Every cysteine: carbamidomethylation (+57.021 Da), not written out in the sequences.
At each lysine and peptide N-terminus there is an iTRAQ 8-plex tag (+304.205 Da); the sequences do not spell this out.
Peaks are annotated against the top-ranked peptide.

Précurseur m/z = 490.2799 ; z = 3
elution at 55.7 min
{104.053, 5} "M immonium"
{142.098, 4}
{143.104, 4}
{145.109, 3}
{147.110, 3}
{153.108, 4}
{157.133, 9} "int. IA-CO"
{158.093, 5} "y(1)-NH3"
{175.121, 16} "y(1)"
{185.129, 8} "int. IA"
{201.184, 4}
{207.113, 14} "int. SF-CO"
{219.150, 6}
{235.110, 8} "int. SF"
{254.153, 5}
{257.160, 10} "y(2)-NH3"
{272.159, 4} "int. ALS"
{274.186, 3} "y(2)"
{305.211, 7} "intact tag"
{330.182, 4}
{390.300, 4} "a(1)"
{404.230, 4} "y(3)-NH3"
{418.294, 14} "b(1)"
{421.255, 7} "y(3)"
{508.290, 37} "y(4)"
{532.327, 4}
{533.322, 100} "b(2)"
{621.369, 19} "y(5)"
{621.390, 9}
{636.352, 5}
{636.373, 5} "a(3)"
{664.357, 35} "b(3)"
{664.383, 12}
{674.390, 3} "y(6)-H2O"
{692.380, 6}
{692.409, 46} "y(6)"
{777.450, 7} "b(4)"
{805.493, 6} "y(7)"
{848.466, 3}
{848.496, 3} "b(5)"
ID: IDMIALSFVR
P(correct): 99%
Modifications: only the fixed ones | Intensity explained: 83% | Bond coverage: 9 of 9 | Measured neutral mass: 1467.818 Da

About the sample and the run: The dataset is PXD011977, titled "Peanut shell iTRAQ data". The origin of the sample is Arachis hypogaea. Experimental condition: run type: fraction series; material: shell; extract: high-pH reversed-phase peptide fraction; itraq channels: mixed treatment conditions. Protease: trypsin. Instrument used: TripleTOF 5600.